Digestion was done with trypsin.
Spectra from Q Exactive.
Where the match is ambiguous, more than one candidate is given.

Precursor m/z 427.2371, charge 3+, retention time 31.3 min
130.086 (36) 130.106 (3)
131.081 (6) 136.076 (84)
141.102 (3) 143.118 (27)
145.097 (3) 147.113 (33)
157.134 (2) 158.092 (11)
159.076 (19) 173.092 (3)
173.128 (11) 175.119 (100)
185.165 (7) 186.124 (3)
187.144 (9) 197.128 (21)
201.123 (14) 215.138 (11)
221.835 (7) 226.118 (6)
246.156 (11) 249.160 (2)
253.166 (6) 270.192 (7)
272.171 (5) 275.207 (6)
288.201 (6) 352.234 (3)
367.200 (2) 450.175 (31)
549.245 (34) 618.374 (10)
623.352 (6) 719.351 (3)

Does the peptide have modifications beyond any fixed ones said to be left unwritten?
Yes. Modification list: carbamidomethylation on C8.

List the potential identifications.
IRYKGIVC[+57.0215]DR
Posterior probability: 99%

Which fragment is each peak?
mz,ion
136.076,imm Y
158.092,y1-NH3
175.119,y1
186.124,int KG
253.166,b2-NH3
270.192,b2
272.171,b4-H2O++
450.175,y3
549.245,y4
618.374,b5
719.351,y6

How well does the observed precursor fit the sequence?
The calculated m/z is 427.2362, so the error is +2.2 ppm.

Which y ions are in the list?
y1, y3, y4 and y6.

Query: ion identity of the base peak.
At m/z 175.119 the ion is y1, which denotes the last residue (R), charge 1+.